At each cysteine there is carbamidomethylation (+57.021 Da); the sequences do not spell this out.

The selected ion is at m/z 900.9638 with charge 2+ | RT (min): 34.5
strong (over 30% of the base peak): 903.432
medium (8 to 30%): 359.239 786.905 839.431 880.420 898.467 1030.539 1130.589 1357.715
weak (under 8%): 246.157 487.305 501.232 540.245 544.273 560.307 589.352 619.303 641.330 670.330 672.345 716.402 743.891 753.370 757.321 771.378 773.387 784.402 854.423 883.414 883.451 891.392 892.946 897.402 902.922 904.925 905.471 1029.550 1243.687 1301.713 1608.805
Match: DISQGGLTQGQQTQIAR
Confidence: 0.99
Formula: C73H125N25O28; Theoretical neutral mass: 1799.9126 Da; Mass error: +0.3 ppm; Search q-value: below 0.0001; Observed mass: 1799.913 Da
Explained peaks: 246.157 [y2], 359.239 [y3], 487.305 [y4], 501.232 [b5], 540.245 [b6-H2O], 716.402 [y6], 786.905 [y15²⁺], 883.414 [b9-NH3], 1029.550 [y9], 1130.589 [y10], 1243.687 [y11], 1357.715 [y13], 1608.805 [b16-H2O]

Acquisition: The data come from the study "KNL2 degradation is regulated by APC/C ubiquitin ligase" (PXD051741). The sample analysed here came from Arabidopsis thaliana. The enzyme used for digestion was trypsin. Acquired on maXis.